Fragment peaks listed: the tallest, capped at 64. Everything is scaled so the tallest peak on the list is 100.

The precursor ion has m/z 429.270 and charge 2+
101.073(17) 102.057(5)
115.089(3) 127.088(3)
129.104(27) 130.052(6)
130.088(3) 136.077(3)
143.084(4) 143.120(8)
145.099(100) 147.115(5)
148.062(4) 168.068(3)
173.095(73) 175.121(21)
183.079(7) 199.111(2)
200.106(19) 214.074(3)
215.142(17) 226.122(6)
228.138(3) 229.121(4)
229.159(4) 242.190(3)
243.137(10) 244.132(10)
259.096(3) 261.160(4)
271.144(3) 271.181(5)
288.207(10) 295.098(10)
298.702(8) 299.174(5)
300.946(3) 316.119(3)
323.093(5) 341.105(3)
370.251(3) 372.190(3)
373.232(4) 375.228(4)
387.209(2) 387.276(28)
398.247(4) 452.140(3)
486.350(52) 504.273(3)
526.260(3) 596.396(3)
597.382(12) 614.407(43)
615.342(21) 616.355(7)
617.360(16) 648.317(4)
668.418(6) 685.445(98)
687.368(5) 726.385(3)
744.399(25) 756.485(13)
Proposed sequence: TAAQVVIR
Conf.: 0.99
Mods: none
Taxon: Brochothrix thermosphacta
Observed mass: 856.525 Da
Labelled peaks: 145.099 a2, 685.445 y6, 173.095 b2, 486.350 y4, 614.407 y5, 387.276 y3, 175.121 y1, 200.106 internal AQ, 101.073 Imm-Q, 756.485 y7, 597.382 y5-NH3, 244.132 b3, 288.207 y2, 226.122 b3-H2O, 668.418 y6-NH3, 299.174 internal AQV, 271.181 y2-NH3, 143.084 internal AA, 398.247 internal AQVV, 115.089 internal AA-CO, 372.190 b4, 271.144 internal AAQ, 370.251 y3-NH3, 228.138 internal QV

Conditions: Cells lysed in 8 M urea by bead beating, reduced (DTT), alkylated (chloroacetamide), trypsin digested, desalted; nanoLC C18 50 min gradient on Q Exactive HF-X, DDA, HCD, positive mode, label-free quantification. Sample conditions: material: bacterial cells; medium: meat simulation medium; time: exponential growth phase. Digestion protease: trypsin. The peptide ions were fragmented by HCD; the mass spectrometer was Q Exactive HF-X.